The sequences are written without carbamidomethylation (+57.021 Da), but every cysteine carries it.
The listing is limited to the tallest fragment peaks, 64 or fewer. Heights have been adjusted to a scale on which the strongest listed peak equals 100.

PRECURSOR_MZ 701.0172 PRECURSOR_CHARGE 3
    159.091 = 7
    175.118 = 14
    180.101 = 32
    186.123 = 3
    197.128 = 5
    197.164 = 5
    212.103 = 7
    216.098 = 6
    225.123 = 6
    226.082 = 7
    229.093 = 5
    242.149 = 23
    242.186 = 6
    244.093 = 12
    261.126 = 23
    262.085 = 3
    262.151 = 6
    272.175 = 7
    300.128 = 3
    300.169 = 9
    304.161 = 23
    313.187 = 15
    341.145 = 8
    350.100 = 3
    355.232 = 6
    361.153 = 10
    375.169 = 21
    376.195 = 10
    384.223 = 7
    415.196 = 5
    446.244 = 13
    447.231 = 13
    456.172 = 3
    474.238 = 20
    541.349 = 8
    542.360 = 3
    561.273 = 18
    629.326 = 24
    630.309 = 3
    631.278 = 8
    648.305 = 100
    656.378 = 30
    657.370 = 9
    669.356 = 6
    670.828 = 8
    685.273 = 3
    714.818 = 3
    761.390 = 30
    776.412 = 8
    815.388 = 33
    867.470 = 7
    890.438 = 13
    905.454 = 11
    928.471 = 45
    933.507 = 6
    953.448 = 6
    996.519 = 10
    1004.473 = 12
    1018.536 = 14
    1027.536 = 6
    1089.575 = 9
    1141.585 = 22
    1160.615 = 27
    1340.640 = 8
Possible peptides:
- KIWLDPNETNEISNANSR 0.99
Formula: C89H141N27O32 | Error: +2.9 ppm | Matched intensity: 40% | Bond coverage: 14 of 17 | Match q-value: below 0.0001 | Measured neutral mass: 2100.030 Da | Residues whose order the peaks leave open: K1-I2, W3-L4, P6-N7
Interpreted peaks:
y1 175.118
y2 262.151
y3 376.195
y4 447.231
y5 561.273
y6 648.305
y7 761.390
y8 890.438
y9 1004.473
b2 242.186
b4 541.349
b5 656.378
b7 867.470
b8 996.519
b11 1340.640
b11 2+ 670.828
y6-NH3 631.278
y13-NH3 2+ 714.818
internal NAN 300.128
internal PNE 341.145
internal WLD 415.196
internal DPNE 456.172
internal PNETNE 685.273
imm(W) 159.091
Further peaks fit a co-eluting peptide: LQAALESDVNTLK, 2+, precursor 701.38. Ions: b2 242.149, b3 313.187, b4 384.223, y7 776.412, y8 905.454, y9 1018.536, y10 1089.575, y11 1160.615

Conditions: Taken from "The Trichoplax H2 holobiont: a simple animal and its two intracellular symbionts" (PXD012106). The sample analysed here came from Trichoplax sp. H2. Sample conditions: material: whole animals. Enzyme: trypsin. Run on Q Exactive, fragmented with HCD.